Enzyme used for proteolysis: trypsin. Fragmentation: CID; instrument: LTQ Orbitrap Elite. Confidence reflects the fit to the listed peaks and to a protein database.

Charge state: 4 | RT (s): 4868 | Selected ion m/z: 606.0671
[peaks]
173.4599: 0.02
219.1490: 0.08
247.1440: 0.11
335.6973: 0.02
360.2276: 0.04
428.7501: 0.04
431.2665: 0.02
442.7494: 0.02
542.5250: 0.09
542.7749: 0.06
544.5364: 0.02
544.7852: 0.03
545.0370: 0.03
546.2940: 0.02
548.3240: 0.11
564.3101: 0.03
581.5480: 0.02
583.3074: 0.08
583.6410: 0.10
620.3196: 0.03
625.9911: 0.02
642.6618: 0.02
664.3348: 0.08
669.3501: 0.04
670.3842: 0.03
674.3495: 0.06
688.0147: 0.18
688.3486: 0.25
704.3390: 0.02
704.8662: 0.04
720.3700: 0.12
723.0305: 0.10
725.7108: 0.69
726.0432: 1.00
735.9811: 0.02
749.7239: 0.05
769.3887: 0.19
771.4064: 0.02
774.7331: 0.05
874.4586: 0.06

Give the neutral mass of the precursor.
Neutral mass = 4 × (m/z − 1.00728) = 2420.239 Da.

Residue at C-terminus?
It is lysine (K).

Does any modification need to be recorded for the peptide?
Negative.

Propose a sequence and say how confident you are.
VFLADQPIEAPEEPRRNPQSK
Probability: 99%
Lower-ranked matches: none in contention

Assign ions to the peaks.
669.35 y11 2+ | 704.87 y12 2+ | 769.39 y13 2+ | 874.46 y15 2+ | 583.31 y15 3+ | 625.99 y16 3+ | 664.33 y17 3+ | 688.01 y18 3+ | 725.71 y19 3+ | 544.54 y19 4+ | 774.73 y20 3+ | 247.14 b2 | 360.23 b3 | 431.27 b4 | 546.29 b5 | 674.35 b6 | 771.41 b7 | 219.15 a2 | 544.79 y19 4+ iso1 | 545.04 y19 4+ iso2 | 583.64 y15 3+ iso1 | 688.35 y18 3+ iso1 | 726.04 y19 3+ iso1